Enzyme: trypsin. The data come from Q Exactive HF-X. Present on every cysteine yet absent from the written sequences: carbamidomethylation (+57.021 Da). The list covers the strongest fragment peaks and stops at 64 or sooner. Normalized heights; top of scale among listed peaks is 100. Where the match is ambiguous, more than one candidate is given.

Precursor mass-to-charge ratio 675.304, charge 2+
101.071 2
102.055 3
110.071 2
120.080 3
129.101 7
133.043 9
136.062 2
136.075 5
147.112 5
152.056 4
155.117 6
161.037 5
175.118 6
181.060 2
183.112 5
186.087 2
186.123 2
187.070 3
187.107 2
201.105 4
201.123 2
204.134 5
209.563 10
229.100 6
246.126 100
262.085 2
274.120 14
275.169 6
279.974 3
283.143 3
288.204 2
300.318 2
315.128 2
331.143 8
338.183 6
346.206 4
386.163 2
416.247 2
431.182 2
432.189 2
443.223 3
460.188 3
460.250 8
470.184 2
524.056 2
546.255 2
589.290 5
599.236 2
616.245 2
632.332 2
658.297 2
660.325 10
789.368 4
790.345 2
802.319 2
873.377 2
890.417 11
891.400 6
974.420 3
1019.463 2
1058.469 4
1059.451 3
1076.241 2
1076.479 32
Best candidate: CIGETEAENAAGK
Estimated confidence: 0.99
Chemical formula: C53H88N16O23S
Order not fixed by the main ion series: C1-I2
Ions assigned:
246.126 → a2
1076.479 → y11
274.120 → b2
890.417 → y9
660.325 → y7
133.043 → a1
331.143 → b3
460.250 → y5
129.101 → y1-H2O
275.169 → y3
589.290 → y6
204.134 → y2
147.112 → y1
1058.469 → y11-H2O
346.206 → y4
789.368 → y8
187.070 → internal GE
1059.451 → y11-NH3
460.188 → b4
443.223 → y5-NH3
102.055 → Imm-E
432.189 → a4
186.123 → y2-H2O
1019.463 → y10
186.087 → internal NA
187.107 → y2-NH3
315.128 → internal AEN
386.163 → internal AENA